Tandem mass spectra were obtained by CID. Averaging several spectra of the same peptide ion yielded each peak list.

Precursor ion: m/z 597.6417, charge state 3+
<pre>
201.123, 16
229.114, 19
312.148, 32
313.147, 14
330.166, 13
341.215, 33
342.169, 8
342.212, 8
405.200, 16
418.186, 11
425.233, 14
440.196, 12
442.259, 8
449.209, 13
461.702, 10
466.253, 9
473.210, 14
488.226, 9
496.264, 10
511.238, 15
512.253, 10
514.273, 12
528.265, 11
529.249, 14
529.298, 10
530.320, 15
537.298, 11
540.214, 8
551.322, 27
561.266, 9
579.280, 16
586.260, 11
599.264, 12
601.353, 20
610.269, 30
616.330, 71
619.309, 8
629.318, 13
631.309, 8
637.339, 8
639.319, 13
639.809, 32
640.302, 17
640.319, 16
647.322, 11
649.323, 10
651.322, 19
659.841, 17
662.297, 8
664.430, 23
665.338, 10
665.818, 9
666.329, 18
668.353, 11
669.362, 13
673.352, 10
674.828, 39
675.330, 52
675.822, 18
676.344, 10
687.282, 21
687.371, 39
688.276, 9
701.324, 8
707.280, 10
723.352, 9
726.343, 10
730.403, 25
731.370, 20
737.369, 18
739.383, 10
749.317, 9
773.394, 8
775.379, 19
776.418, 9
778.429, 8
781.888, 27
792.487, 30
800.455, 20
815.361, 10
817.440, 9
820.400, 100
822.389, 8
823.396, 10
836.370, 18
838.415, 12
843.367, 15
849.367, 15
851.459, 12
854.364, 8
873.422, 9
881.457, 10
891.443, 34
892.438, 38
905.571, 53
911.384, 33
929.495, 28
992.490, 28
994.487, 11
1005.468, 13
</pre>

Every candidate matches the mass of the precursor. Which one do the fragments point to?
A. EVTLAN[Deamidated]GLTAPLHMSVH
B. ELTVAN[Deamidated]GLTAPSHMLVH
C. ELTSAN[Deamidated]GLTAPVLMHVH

A = EVTLAN[Deamidated]GLTAPLHMSVH. The counts of b and y ions that match are 16 for A, 8 for B and 0 for C.

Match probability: 99%
Assignments:
mz,ion
342.169,y3
473.210,y4
610.269,y5
723.352,y6
820.400,y7
891.443,y8
992.490,y9
639.319,y12++
674.828,y13++
731.370,y14++
781.888,y15++
229.114,b2
330.166,b3
514.273,b5
629.318,b6
659.841,b13++
873.422,y8-H2O
665.818,y13-H2O++
666.329,y13-NH3++
773.394,y15-NH3++
312.148,b3-H2O
425.233,b4-H2O
496.264,b5-H2O
651.322,b13-NH3++
201.123,a2
665.338,int PLHMSV
313.147,b3-H2O 13C
675.330,y13++ 13C
675.822,y13++ 13C2
892.438,y8 13C